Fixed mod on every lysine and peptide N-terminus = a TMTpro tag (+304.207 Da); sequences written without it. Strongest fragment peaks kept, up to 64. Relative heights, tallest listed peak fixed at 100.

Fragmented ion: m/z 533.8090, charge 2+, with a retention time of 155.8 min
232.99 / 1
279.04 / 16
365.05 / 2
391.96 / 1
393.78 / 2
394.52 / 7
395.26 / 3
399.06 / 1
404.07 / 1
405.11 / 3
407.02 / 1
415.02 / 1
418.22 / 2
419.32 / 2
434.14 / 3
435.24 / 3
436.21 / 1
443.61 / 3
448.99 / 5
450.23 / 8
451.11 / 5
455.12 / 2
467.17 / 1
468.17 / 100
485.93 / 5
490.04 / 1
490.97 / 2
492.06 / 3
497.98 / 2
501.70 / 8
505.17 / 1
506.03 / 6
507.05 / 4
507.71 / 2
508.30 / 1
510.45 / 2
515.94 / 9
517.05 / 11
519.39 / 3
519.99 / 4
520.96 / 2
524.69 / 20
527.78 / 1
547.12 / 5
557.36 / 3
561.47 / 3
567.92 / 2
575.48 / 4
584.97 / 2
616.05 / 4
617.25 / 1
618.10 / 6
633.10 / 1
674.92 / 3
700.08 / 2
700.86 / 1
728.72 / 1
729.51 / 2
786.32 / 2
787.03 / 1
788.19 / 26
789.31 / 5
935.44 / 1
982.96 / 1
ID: EIAGLM(ox)L, probability 99%
Error: -2.8 ppm; Matched intensity: 26%; Precursor neutral mass: 1065.603 Da
Fragment ions: [(279.04, "y2"), (434.14, "b1"), (448.99, "y4"), (519.99, "y5"), (524.69, "p-H2O²⁺"), (547.12, "b2"), (618.10, "b3"), (788.19, "b5"), (789.31, "b5 iso1")]

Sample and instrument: This sample is of Bacillus phage SPO1 origin. Conditions of this sample: material: phage-infected cell lysate; extract: soluble protein after heat treatment (PISA); multiplexed conditions: buffer control, 3′3′-cGAMP 200 µM, 3′3′-cGG 200 µM; heat gradient 48–58 °C. Enzymatic digestion was performed using trypsin. Data were collected with CID fragmentation on Orbitrap Eclipse. Low-resolution MS/MS; allow 0.5 m/z on fragment masses.